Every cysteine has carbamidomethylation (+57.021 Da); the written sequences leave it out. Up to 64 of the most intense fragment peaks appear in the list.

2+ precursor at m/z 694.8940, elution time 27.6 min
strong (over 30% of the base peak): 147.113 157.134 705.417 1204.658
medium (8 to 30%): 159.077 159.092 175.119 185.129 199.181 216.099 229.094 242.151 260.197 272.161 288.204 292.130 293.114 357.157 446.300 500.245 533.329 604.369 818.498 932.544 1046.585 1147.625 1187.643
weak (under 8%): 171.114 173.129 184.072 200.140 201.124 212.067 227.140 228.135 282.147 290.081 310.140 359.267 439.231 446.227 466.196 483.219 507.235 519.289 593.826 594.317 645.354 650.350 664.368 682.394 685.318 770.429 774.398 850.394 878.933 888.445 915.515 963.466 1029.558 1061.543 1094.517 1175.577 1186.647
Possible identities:
  AIGTNNLTASSVLK (prob. 99%)
Modified residues: none | Intensity explained: 70% | Bond coverage: 12 of 13 | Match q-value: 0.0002 | Peptide ends: one end was not made by the enzyme
Fragment annotation: y1+ 147.11, a2+ 157.13, int GT 159.08, int IG 171.11, b2+ 185.13, int NL-CO 200.14, int TN 216.10, int NL 228.14, int NN 229.09, b3+ 242.15, y2+ 260.20, int IGT 272.16, y3+ 359.27, b5-H2O+ 439.23, y4+ 446.30, y5+ 533.33, y12-H2O++ 593.83, y12-NH3++ 594.32, y6+ 604.37, y7+ 705.42, y8+ 818.50, y9-NH3+ 915.52, y9+ 932.54, y10-NH3+ 1029.56, y10+ 1046.59, y11+ 1147.63, y12-H2O+ 1186.65, y12+ 1204.66

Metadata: Conditions of this sample: organism: Plasmodium falciparum; strain: NF54; extract: streptavidin pull-down of biotinylated proteins; method: nanoLC-MS/MS Orbitrap Exploris 480 DDA positive mode. The digest was prepared with trypsin. Tandem mass spectra were obtained by HCD.